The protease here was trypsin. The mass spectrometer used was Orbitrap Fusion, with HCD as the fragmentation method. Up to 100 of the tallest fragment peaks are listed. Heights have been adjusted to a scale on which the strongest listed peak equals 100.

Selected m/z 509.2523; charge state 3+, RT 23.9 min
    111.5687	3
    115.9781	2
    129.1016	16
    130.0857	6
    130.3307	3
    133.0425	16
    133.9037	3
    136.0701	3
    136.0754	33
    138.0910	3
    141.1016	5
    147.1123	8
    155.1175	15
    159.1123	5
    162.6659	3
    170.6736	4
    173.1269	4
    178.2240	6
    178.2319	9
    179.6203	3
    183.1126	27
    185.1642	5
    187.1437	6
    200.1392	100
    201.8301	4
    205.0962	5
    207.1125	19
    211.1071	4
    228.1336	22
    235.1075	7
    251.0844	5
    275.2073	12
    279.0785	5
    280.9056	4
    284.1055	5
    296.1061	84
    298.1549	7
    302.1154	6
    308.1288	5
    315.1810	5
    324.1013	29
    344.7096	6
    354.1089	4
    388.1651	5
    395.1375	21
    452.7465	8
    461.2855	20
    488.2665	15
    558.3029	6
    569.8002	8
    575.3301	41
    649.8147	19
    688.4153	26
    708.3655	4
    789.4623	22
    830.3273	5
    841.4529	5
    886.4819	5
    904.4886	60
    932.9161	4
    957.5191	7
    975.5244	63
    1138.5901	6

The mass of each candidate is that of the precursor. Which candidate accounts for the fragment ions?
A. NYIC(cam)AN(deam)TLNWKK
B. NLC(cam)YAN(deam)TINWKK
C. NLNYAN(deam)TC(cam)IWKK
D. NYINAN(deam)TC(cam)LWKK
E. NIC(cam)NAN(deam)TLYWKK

Option: B; peptide: NLC(cam)YAN(deam)TINWKK. b and y ions matched in the spectrum: 11 for A, 16 for B, 5 for C, 3 for D and 8 for E.

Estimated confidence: 99%
Assigned peaks:
147.1123 y1
275.2073 y2
461.2855 y3
575.3301 y4
688.4153 y5
344.7096 y5(2+)
789.4623 y6
904.4886 y7
452.7465 y7(2+)
975.5244 y8
488.2665 y8(2+)
1138.5901 y9
569.8002 y9(2+)
649.8147 y10(2+)
228.1336 b2
388.1651 b3
129.1016 y1-H2O
130.0857 y1-NH3
558.3029 y4-NH3
886.4819 y7-H2O
957.5191 y8-H2O
211.1071 b2-NH3
200.1392 a2
207.1125 internal-YA-CO
235.1075 internal-YA
296.1061 internal-C(cam)Y-CO
315.1810 internal-WK
324.1013 internal-C(cam)Y
395.1375 internal-C(cam)YA
133.0425 imm. C(cam)
136.0754 imm. Y